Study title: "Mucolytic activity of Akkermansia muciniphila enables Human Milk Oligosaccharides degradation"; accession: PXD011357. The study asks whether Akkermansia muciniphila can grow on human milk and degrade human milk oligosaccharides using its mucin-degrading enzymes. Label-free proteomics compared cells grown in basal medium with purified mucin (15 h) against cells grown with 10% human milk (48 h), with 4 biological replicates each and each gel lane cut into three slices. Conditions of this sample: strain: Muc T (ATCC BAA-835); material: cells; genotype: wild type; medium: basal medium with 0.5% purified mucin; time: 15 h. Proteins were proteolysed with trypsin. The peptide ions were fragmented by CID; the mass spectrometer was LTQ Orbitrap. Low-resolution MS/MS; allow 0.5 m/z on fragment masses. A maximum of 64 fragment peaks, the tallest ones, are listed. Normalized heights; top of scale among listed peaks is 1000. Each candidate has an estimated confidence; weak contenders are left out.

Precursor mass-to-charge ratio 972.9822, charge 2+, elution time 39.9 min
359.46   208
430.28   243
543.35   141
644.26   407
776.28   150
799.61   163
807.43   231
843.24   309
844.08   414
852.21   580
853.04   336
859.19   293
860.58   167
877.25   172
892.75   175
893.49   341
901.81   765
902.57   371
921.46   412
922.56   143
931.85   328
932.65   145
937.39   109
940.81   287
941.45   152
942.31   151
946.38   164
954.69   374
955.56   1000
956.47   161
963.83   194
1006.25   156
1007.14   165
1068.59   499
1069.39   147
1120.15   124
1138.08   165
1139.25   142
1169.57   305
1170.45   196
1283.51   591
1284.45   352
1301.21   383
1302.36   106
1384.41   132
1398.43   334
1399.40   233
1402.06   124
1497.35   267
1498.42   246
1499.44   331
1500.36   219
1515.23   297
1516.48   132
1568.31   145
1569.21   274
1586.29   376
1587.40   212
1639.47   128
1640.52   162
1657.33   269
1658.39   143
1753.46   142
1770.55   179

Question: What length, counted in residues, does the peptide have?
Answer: Residues: 18.

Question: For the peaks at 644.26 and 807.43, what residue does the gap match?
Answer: Observed difference: 163.17. Matching residue: tyrosine (Y). Residue mass: 163.06.

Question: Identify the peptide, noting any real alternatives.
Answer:
  AAVGM[+15.9949]TDNTFNYTLAALR (confident, 99%)

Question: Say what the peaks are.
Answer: y4 430.28; y5 543.35; y6 644.26; b8 776.28; y7 807.43; y15++ 852.21; b9-H2O 859.19; b9 877.25; y16++ 901.81; y8 921.46; y8 iso1 922.56; y17++ 937.39; precursor-H2O++ 963.83; b10-H2O 1006.25; b10-NH3 1007.14; y9 1068.59; b11-H2O 1120.15; b11 1138.08; b11 iso1 1139.25; y10 1169.57; y10 iso1 1170.45; y11 1283.51; y11 iso1 1284.45; b12 1301.21; b12 iso1 1302.36; b13-H2O 1384.41; y12 1398.43; y12 iso1 1399.40; b14-H2O 1497.35; y13 1499.44; y13 iso1 1500.36; b14 1515.23; b15-H2O 1568.31; b15 1586.29; b15 iso1 1587.40; b16-H2O 1639.47; b16-NH3 1640.52; b16 1657.33; b16 iso1 1658.39; b17-NH3 1753.46; b17 1770.55

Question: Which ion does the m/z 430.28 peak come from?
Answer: Peak m/z 430.28 -> y4: the last 4 residues (AALR), charge 1+.

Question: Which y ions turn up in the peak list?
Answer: y4, y5, y6, y7, y8, y9, y10, y11, y12, y13, y15, y16 and y17.